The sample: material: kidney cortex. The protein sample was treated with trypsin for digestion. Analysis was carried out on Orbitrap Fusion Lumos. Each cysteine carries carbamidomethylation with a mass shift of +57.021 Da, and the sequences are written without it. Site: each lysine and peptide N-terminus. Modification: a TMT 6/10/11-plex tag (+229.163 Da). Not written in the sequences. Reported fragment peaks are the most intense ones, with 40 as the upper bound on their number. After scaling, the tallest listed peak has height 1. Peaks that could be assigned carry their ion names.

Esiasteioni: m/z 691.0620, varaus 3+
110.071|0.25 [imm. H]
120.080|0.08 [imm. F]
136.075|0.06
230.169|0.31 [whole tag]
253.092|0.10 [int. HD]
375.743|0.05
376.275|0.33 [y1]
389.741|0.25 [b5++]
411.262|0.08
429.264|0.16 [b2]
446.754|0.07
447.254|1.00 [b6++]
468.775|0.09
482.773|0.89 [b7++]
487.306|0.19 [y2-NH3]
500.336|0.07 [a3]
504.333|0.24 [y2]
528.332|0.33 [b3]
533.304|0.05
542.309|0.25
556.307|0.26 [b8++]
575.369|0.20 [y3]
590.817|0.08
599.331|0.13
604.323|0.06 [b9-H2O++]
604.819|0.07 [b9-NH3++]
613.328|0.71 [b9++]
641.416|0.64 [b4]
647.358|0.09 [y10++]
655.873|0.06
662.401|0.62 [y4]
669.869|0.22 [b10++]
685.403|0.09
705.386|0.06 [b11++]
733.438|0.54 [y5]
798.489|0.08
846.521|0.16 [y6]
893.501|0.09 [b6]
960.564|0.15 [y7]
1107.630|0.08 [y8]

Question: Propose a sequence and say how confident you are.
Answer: AQVIHDAFNLASAQK (secure, 99%)

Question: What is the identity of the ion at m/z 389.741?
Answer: Ion: b5++. m/z: 389.741. Corresponds to the first 5 residues (AQVIH), charge 2+.